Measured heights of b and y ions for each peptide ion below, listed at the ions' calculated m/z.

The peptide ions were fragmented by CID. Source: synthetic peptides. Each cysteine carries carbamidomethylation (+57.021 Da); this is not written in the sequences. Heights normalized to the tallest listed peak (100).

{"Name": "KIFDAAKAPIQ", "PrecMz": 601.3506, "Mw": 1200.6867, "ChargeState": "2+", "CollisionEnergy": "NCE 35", "ions": [[960.515, 100, "y9"], [698.420, 61, "y7"], [504.282, 51, "b4"], [845.488, 41, "b8"], [357.213, 39, "y3"], [1055.625, 39, "b10"], [528.316, 38, "b10^2"], [627.382, 36, "y6"], [556.345, 34, "y5"], [813.446, 34, "y8"], [428.250, 32, "y4"], [646.356, 32, "b6"], [1073.599, 31, "y10"], [575.319, 27, "b5"], [537.303, 25, "y10^2"], [774.451, 23, "b7"], [480.761, 19, "y9^2"], [242.186, 14, "b2"], [389.255, 11, "b3"], [942.541, 10, "b9"], [471.774, 8, "b9^2"], [260.160, 5, "y2"], [407.227, 5, "y8^2"], [288.163, 2, "b5^2"], [349.713, 2, "y7^2"], [387.729, 2, "b7^2"], [423.248, 2, "b8^2"], [278.676, 1, "y5^2"], [323.682, 1, "b6^2"]]}

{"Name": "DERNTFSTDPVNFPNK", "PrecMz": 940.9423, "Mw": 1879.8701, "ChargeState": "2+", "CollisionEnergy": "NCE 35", "ions": [[1066.444, 100, "b9"], [815.441, 94, "y7"], [883.429, 72, "y15^2"], [1523.676, 15, "b13"], [951.417, 13, "b8"], [358.208, 10, "y3"], [818.908, 10, "y14^2"], [1262.565, 10, "b11"], [1376.608, 7, "b12"], [619.320, 6, "y5"], [505.277, 5, "y4"], [762.342, 5, "b13^2"], [1118.548, 4, "y10"], [763.337, 3, "b6"], [850.369, 2, "b7"], [867.890, 2, "b15^2"], [930.468, 2, "y8"], [401.178, 1, "b3"], [718.388, 1, "y6"], [810.868, 1, "b14^2"], [1031.516, 1, "y9"], [1265.616, 1, "y11"], [1366.664, 1, "y12"]]}

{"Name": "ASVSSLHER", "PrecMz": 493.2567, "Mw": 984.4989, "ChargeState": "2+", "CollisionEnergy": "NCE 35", "ions": [[728.369, 100, "y6"], [414.222, 90, "y7^2"], [441.220, 59, "y3"], [364.688, 57, "y6^2"], [641.337, 55, "y5"], [457.738, 44, "y8^2"], [175.119, 42, "y1"], [811.394, 30, "b8"], [554.305, 28, "y4"], [304.162, 24, "y2"], [682.352, 21, "b7"], [827.437, 17, "y7"], [345.177, 15, "b4"], [321.172, 10, "y5^2"], [159.076, 7, "b2"], [406.201, 4, "b8^2"], [258.145, 3, "b3"], [277.656, 3, "y4^2"], [341.680, 3, "b7^2"], [432.209, 3, "b5"], [545.293, 3, "b6"]]}

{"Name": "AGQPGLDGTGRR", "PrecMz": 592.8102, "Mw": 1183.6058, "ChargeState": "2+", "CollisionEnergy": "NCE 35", "ions": [[546.311, 100, "y5"], [464.752, 40, "y9^2"], [639.310, 24, "b7"], [528.781, 13, "y10^2"], [1010.501, 8, "b11"], [175.119, 6, "y1"], [524.283, 5, "b6"], [557.292, 4, "y11^2"], [928.496, 4, "y9"], [505.754, 3, "b11^2"], [661.338, 3, "y6"], [257.124, 2, "b3"], [331.220, 1, "y2"], [388.242, 1, "y3"], [489.289, 1, "y4"]]}

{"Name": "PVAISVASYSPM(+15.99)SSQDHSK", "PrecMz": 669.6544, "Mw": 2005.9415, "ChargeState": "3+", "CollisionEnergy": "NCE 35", "ions": [[905.917, 100, "y17^2"], [813.857, 45, "y15^2"], [516.724, 22, "y9^2"], [870.399, 22, "y16^2"], [720.807, 13, "y13^2"], [770.341, 13, "y14^2"], [1032.442, 11, "y9"], [641.772, 9, "y11^2"], [268.166, 8, "b3"], [955.452, 8, "y18^2"], [560.240, 7, "y10^2"], [685.288, 7, "y12^2"], [638.387, 6, "b7"], [1119.474, 6, "y10"], [381.250, 5, "b4"], [371.204, 4, "y3"], [468.282, 4, "b5"], [788.353, 4, "y7"], [888.483, 4, "b9"], [197.128, 3, "b2"], [486.231, 3, "y4"], [567.350, 3, "b6"], [701.321, 3, "y6"], [725.419, 3, "b8"], [975.515, 3, "b10"], [614.289, 2, "y5"], [887.409, 2, "b17^2"], [930.925, 2, "b18^2"], [935.389, 2, "y8"], [1282.537, 1, "y11"], [1369.569, 1, "y12"]]}

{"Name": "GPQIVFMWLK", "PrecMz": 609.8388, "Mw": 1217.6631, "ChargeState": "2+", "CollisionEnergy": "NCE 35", "ions": [[724.385, 100, "y5"], [823.453, 97, "y6"], [936.538, 56, "y7"], [495.293, 53, "b5"], [577.317, 42, "y4"], [446.276, 33, "y3"], [396.224, 32, "b4"], [773.401, 27, "b7"], [1072.565, 26, "b9"], [642.361, 23, "b6"], [581.328, 19, "y9^2"], [959.481, 16, "b8"], [283.140, 13, "b3"], [1064.596, 13, "y8"], [260.197, 8, "y2"], [532.802, 8, "y8^2"]]}